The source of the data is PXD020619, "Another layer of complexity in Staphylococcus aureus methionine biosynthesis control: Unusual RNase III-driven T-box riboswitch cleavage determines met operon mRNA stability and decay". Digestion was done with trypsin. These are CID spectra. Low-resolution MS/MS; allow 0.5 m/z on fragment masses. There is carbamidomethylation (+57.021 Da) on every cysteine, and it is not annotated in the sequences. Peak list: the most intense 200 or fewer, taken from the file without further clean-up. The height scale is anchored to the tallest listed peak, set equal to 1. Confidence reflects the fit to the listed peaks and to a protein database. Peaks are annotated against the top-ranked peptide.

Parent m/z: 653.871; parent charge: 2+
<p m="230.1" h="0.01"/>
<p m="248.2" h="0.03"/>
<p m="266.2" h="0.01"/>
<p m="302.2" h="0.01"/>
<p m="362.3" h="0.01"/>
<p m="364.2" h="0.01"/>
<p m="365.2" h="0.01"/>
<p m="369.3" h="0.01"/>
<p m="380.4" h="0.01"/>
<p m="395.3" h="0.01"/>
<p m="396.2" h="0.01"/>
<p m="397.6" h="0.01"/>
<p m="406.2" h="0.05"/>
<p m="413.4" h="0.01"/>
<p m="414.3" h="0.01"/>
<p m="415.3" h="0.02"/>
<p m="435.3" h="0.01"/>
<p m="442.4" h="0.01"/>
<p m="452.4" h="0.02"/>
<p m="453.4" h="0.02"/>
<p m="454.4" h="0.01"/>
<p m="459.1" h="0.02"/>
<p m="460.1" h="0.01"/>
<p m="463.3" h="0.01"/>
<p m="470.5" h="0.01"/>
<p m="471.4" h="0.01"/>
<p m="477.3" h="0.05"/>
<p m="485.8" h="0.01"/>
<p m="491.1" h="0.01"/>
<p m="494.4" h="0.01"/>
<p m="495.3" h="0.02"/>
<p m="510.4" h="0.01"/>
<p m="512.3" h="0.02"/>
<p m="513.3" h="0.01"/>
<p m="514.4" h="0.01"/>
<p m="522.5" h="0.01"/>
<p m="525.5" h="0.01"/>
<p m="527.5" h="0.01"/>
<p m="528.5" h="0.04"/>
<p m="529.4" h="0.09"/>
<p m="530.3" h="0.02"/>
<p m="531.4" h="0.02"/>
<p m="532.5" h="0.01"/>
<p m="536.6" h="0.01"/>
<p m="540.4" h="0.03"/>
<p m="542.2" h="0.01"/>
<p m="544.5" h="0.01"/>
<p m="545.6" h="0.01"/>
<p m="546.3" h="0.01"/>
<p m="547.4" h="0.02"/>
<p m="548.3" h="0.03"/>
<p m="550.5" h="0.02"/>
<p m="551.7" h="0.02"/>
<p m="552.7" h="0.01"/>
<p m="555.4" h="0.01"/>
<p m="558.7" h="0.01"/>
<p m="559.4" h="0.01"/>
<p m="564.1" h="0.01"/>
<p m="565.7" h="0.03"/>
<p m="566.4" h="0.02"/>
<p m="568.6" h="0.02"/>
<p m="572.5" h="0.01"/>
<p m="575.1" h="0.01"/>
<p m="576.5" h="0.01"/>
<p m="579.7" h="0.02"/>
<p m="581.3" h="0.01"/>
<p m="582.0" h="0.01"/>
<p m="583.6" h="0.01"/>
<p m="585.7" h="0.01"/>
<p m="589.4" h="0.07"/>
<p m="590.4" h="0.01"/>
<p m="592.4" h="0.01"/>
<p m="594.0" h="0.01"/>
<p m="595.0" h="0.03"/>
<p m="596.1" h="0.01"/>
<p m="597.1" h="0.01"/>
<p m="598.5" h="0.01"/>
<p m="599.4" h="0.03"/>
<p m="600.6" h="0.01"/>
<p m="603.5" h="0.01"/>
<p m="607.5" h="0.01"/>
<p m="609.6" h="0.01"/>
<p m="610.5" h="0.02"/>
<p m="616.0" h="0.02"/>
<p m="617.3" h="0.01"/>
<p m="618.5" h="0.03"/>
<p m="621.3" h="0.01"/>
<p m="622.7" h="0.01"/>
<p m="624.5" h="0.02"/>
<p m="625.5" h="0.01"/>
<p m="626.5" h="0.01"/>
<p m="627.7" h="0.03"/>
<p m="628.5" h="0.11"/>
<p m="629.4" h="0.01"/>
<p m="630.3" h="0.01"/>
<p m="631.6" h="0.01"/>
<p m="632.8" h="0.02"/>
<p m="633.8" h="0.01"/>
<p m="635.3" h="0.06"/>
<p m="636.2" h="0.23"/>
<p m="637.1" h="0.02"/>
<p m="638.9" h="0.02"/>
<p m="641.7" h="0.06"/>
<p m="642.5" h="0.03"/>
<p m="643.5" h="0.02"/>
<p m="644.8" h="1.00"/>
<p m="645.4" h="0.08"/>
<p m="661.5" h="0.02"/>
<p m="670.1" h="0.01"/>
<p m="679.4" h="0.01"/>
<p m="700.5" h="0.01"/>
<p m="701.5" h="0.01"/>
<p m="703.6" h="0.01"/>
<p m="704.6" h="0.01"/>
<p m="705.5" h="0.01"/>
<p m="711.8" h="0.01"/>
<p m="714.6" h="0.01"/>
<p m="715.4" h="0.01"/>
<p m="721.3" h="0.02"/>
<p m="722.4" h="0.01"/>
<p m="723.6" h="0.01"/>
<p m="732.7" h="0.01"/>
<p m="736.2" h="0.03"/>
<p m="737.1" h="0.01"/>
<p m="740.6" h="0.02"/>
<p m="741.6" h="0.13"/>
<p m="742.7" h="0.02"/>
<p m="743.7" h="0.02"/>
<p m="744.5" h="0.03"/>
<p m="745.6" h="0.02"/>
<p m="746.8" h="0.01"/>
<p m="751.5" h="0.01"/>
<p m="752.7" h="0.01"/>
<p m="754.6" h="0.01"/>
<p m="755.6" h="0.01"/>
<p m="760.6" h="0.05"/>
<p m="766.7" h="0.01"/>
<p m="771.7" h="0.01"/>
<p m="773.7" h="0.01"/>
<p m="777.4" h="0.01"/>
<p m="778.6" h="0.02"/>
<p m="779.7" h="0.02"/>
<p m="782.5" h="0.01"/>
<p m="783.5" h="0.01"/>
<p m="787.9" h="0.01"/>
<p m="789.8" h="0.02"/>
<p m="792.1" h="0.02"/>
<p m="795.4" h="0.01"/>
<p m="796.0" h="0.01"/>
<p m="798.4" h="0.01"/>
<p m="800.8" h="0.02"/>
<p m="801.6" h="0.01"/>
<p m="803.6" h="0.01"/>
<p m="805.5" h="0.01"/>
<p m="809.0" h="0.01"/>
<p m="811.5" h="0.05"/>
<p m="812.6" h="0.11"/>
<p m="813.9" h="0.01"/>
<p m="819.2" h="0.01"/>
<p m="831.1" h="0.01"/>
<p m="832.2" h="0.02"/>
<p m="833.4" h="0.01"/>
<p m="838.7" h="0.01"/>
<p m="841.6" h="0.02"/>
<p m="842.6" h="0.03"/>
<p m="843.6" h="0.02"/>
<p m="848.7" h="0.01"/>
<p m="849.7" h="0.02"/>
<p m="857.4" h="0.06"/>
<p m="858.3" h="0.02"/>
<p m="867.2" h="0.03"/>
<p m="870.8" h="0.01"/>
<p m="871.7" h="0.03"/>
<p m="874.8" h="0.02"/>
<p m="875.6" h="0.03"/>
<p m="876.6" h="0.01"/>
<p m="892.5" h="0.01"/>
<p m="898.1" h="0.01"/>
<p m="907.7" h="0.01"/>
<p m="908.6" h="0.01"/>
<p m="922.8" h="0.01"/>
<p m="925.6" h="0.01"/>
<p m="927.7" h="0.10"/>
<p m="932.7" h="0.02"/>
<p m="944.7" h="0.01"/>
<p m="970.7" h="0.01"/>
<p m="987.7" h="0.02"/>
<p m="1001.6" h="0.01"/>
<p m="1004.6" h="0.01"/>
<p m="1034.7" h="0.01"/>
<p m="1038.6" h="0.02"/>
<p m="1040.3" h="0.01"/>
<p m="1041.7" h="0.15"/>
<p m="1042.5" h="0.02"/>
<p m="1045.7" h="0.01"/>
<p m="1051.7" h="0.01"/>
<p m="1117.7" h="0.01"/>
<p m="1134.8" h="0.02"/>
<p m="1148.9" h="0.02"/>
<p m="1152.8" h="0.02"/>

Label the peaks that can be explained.
- 248.2: b2-H2O
- 477.3: b4-H2O
- 529.4: y4
- 530.3: y4 13C
- 548.3: b5-H2O
- 566.4: b5
- 589.4: y10++
- 628.5: y5
- 629.4: y5 13C
- 644.8: parent-H2O++
- 741.6: y6
- 742.7: y6 13C
- 760.6: b7-H2O
- 778.6: b7
- 812.6: y7
- 927.7: y8
- 1041.7: y9
- 1042.5: y9 13C
- 1134.8: b10-H2O

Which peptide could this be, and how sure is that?
EK(+8)NDALVNLFK(+8)
Assignment confidence: 99%

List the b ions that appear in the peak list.
b5 and b7.